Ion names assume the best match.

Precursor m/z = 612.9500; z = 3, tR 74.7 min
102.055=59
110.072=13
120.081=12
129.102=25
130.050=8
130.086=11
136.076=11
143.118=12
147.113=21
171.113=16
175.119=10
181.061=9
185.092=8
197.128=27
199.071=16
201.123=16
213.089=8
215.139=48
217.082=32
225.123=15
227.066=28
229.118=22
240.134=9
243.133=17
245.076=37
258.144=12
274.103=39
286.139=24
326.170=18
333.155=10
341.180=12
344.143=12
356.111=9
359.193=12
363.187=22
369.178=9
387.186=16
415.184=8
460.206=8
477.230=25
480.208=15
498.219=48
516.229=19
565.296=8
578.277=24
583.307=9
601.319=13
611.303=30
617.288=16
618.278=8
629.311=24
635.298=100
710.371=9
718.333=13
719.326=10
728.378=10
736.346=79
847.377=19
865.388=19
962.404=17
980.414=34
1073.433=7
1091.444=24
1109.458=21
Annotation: 147.113 y(1), 363.187 y(3), 477.230 y(4), 578.277 y(5), 635.298 y(6), 736.346 y(7), 865.388 y(8), 980.414 y(9), 1109.458 y(10), 243.133 b(2), 516.229 b(5), 629.311 b(6), 728.378 b(7), 129.102 y(1)-18, 130.086 y(1)-17, 258.144 y(2)-18, 460.206 y(4)-17, 617.288 y(6)-18, 618.278 y(6)-17, 718.333 y(7)-18, 719.326 y(7)-17, 847.377 y(8)-18, 962.404 y(9)-18, 1091.444 y(10)-18, 225.123 b(2)-18, 326.170 b(3)-18, 498.219 b(5)-18, 611.303 b(6)-18, 710.371 b(7)-18, 102.055 a(1), 215.139 a(2), 601.319 a(6), 143.118 GL-28 internal, 171.113 GL internal, 199.071 TD-18 internal, 201.123 VE-28 internal, 217.082 TD internal, 227.066 ED-18 internal, 229.118 VE internal, 245.076 ED internal, 274.103 TDG internal, 286.139 DGL internal, 344.143 VED internal, 387.186 LTDG internal
Putative IDs: {"ELTDGLVEDETGTNSEK": "very strong, 99%"}
Formula: C74H121N19O35 | Theoretical neutral mass: 1835.8272 Da | Share of listed intensity explained: 83% | Bond coverage: 12 of 16 | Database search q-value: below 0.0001 | Protein: Solute carrier family 12 member 3 (Slc12a3, P59158) | Residues: 110-126 | Observed mass: 1835.828 Da

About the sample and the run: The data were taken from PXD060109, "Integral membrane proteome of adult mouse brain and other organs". The sample was taken from Mus musculus. Sample conditions: genotype: wild type; material: kidney; extract: integral membrane fraction (carbonate-extracted); time: adult. Proteins were cut into peptides with trypsin.